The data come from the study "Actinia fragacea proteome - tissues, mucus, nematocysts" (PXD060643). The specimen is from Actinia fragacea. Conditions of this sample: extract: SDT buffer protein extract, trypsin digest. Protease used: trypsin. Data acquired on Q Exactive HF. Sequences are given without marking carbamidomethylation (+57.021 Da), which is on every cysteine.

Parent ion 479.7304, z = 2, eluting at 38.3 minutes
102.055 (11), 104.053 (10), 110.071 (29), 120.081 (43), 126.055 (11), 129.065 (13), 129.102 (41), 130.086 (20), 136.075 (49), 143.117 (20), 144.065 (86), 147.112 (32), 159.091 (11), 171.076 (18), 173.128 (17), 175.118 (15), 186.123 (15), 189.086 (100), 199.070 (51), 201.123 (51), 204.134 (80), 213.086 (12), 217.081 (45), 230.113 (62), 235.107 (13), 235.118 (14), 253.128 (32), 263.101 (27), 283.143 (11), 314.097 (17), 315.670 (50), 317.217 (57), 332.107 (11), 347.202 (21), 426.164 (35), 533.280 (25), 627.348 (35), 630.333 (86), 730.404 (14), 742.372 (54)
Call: DTDFYLGK
Certainty: 0.99
Mods: none
Precursor mass error: +2.0 ppm
Explained intensity: 54%
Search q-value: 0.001
Measured neutral mass: 957.446 Da
Order not shown by the fragments: D1-T2, F4-Y5
Annotated peaks:
102.055 11 n/a
104.053 10 n/a
110.071 29 n/a
120.081 43 Imm-F
126.055 11 n/a
129.065 13 n/a
129.102 41 y1-H2O
130.086 20 y1-NH3
136.075 49 Imm-Y
143.117 20 n/a
144.065 86 n/a
147.112 32 y1
159.091 11 n/a
171.076 18 n/a
173.128 17 n/a
175.118 15 n/a
186.123 15 y2-H2O
189.086 100 a2
199.070 51 b2-H2O
201.123 51 n/a
204.134 80 y2
213.086 12 n/a
217.081 45 b2
230.113 62 n/a
235.107 13 internal DF-CO
235.118 14 n/a
253.128 32 n/a
263.101 27 internal DF
283.143 11 n/a
314.097 17 b3-H2O
315.670 50 n/a
317.217 57 y3
332.107 11 b3
347.202 21 n/a
426.164 35 internal DFY
533.280 25 n/a
627.348 35 y5
630.333 86 n/a
730.404 14 n/a
742.372 54 y6